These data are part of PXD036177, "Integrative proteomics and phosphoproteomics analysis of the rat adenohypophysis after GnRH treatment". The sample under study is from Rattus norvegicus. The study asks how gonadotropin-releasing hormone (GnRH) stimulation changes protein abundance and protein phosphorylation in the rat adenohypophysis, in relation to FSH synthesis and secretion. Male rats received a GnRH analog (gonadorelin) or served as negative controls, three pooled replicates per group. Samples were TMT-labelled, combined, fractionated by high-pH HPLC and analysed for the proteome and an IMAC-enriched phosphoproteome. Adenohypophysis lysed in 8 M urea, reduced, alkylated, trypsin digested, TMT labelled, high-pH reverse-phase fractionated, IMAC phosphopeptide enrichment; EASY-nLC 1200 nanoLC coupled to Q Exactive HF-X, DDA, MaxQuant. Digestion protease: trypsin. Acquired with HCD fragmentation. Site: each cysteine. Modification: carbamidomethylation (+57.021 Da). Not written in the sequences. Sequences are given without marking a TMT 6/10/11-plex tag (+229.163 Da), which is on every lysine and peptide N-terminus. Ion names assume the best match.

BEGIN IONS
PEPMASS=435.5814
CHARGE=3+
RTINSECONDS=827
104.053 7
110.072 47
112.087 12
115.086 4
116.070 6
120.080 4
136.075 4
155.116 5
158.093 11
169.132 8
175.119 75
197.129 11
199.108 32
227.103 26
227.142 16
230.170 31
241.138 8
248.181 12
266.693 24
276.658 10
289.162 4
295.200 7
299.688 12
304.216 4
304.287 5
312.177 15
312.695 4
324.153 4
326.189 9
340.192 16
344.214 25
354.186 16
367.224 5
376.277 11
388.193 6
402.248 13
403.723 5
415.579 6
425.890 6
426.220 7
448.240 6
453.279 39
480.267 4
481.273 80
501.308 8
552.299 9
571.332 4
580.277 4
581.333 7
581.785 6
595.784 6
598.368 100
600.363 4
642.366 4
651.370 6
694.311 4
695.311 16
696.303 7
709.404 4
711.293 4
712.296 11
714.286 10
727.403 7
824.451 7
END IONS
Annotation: 598.368 (y5) | 481.273 (b3) | 175.119 (y1) | 110.072 (immonium H) | 453.279 (a3) | 199.108 (int PE-28) | 230.170 (whole tag) | 227.103 (int PE) | 344.214 (b2) | 354.186 (b5^2) | 402.248 (y3) | 112.087 (immonium R-17) | 299.688 (y5^2) | 158.093 (y1-17) | 197.129 (int PV) | 169.132 (int PV-28) | 241.138 (b3^2) | 501.308 (y4) | 824.451 (y7) | 727.403 (y6) | 581.333 (y5-17) | 403.723 (y7-18^2) | 324.153 (int PEP) | 709.404 (y6-18) | 289.162 (y2)
Rank 1: GGHPEPVLNR
Certainty: 99%
Calculated mass: 1303.7200 Da
Precursor error: +1.8 ppm
Cleavages seen: 8 of 9
Observed mass: 1303.722 Da
Stretches of unproven order: G1-G2